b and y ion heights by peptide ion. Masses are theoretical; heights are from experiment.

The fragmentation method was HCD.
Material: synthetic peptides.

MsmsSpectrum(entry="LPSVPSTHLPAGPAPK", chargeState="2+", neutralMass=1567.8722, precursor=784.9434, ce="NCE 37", productMz=np.array([147.113, 211.144, 244.166, 298.176, 315.203, 397.245, 410.222, 412.255, 444.259, 466.764, 469.277, 494.782, 538.298, 540.314, 586.825, 636.359, 637.367, 679.875, 728.401, 750.451, 819.436, 887.510, 932.520, 988.557, 1075.589, 1100.610, 1157.631, 1172.642, 1254.684, 1271.711, 1325.721, 1358.743, 1455.795]), relInt=np.array([576, 1825, 3335, 2654, 225, 533, 134, 560, 151, 78, 1355, 107, 125, 410, 1558, 344, 10000, 80, 183, 1542, 400, 758, 356, 403, 586, 67, 93, 4019, 70, 87, 119, 345, 83]), ann=["y1", "b2", "y2", "b3", "y3", "b4", "b8^2", "y4", "y9^2", "b9^2", "y5", "y10^2", "y11^2", "y6", "y12^2", "y13^2", "y7", "y14^2", "y15^2", "y8", "b8", "y9", "b9", "y10", "y11", "b11", "b12", "y12", "b13", "y13", "b14", "y14", "y15"])

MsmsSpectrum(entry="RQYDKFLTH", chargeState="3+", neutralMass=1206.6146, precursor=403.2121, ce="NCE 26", productMz=np.array([156.077, 257.124, 259.142, 285.167, 323.190, 346.180, 370.208, 380.703, 419.714, 448.230, 476.256, 517.277, 526.780, 563.257, 645.372, 691.352, 760.399]), relInt=np.array([10000, 3293, 1863, 2194, 2256, 288, 3503, 330, 2170, 2693, 1184, 5513, 942, 9561, 967, 3462, 401]), ann=["y1", "y2", "y4^2", "b2", "y5^2", "b5^2", "y3", "y6^2", "b6^2", "b3", "b7^2", "y4", "b8^2", "b4", "y5", "b5", "y6"])

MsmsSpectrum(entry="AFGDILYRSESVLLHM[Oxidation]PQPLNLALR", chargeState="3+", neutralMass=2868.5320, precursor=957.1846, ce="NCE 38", productMz=np.array([175.119, 219.113, 276.134, 288.203, 359.240, 391.161, 472.324, 504.245, 586.367, 620.304, 796.504, 924.562, 936.494, 1021.615, 1152.568, 1168.651, 1239.600, 1338.669, 1451.753, 1564.837]), relInt=np.array([2114, 709, 390, 372, 581, 638, 234, 386, 376, 406, 4001, 538, 625, 10000, 367, 452, 781, 1470, 1266, 1915]), ann=["y1", "b2", "b3", "y2", "y3", "b4", "y4", "b5", "y5", "b11^2", "y7", "y8", "b8", "y9", "b10", "y10", "b11", "b12", "b13", "b14"])

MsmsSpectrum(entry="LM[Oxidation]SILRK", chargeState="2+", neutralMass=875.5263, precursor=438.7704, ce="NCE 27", productMz=np.array([147.113, 261.127, 303.214, 308.711, 348.159, 365.718, 382.228, 416.298, 529.382, 616.414, 730.428, 763.449]), relInt=np.array([1650, 1755, 504, 193, 432, 243, 2900, 837, 855, 10000, 552, 1735]), ann=["y1", "b2", "y2", "y5^2", "b3", "b6^2", "y6^2", "y3", "y4", "y5", "b6", "y6"])